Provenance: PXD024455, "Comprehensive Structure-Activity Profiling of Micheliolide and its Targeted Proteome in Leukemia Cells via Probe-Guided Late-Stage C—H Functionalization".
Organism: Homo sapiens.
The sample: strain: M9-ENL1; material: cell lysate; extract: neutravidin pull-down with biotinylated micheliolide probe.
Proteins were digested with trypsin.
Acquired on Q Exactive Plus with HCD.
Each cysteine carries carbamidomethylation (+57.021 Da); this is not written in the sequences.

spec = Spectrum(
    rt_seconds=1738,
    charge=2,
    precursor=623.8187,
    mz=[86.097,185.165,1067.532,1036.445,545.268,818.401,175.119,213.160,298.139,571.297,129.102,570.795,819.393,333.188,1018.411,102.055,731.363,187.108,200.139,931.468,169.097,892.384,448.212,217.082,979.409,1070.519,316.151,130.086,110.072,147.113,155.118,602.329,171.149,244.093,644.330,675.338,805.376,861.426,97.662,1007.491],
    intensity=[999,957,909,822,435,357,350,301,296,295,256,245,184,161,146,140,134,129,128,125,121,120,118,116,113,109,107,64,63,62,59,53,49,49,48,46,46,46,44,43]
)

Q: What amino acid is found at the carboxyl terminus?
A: Arginine, symbol R.

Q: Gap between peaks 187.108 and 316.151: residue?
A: The separation is 129.043, consistent with glutamate (E) at residue mass 129.043.

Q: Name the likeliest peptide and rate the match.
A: VSEISSVPASDR [secure]

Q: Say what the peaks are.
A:
86.097: L/I immonium
545.268: y5+
818.401: y8+
175.119: y1+
298.139: b3-H2O+
102.055: E immonium
731.363: y7+
187.108: b2+
169.097: b2-H2O+
448.212: y4+
316.151: b3+

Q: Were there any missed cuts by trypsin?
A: The peptide contains none.

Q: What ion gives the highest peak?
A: At m/z 86.097: L/I immonium, corresponding to the immonium ion of leucine or isoleucine.

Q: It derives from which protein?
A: Sacsin (SACS, Q9NZJ4), residues 2710 to 2721.